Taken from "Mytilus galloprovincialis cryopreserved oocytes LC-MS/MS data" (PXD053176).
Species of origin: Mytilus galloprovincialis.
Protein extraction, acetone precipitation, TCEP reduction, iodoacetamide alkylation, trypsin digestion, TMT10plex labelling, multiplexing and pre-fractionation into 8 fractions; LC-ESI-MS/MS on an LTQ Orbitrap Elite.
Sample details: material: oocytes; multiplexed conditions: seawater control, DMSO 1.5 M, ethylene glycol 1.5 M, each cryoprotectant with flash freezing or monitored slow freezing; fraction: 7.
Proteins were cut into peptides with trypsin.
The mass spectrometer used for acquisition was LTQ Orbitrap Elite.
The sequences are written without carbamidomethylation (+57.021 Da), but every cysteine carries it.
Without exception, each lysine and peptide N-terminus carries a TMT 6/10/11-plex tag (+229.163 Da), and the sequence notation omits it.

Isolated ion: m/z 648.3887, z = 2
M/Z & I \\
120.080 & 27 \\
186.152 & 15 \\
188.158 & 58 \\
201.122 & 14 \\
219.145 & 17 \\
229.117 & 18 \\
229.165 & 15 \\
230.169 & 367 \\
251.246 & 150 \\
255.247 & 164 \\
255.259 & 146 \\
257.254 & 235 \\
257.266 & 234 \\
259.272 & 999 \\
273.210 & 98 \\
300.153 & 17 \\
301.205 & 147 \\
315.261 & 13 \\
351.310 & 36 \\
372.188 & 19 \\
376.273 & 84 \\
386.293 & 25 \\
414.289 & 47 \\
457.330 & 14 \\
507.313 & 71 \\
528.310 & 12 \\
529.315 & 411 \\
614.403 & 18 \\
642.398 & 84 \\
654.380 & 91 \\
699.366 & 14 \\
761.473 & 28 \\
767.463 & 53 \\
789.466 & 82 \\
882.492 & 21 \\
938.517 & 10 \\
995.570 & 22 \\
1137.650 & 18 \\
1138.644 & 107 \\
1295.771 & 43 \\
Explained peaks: 376.27 = y1+; 507.31 = y2+; 654.38 = y3+; 767.46 = y4+; 882.49 = y5+; 995.57 = y6+; 301.21 = b1+; 414.29 = b2+; 529.32 = b3+; 642.40 = b4+; 789.47 = b5+; 273.21 = a1+; 386.29 = a2+; 614.40 = a4+; 761.47 = a5+; 1295.77 = precursor+; 120.08 = immonium F; 230.17 = cleaved tag
Peptide call: ALDIFMK
Assignment confidence: 0.99
PTMs: only the fixed ones
Elemental formula: C55[13C]8H104N10[15N]2O14S
Calculated mass: 1294.7725 Da
Precursor error: -7.4 ppm
Share of listed intensity explained: 43%
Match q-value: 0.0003
From protein: Uncharacterized protein (MGAL_10B083541, A0A8B6H0J3)
Protein positions: 127-133
Measured neutral mass: 1294.763 Da
Stretches of unproven order: none